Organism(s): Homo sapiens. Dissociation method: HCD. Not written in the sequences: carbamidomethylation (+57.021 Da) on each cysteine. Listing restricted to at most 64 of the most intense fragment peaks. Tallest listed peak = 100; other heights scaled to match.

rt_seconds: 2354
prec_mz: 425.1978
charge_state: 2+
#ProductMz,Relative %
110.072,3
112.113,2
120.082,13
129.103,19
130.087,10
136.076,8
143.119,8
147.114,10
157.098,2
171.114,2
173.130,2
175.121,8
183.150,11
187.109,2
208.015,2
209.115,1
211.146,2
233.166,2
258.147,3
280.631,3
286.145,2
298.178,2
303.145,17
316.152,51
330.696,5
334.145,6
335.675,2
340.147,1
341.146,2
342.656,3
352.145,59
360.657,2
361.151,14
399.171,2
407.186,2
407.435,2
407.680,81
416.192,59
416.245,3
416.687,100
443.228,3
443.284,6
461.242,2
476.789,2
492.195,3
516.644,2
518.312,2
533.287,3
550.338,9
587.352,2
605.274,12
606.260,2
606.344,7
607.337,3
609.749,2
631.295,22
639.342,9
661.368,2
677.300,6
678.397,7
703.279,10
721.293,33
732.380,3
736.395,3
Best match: not identified
Observed mass: 848.381 Da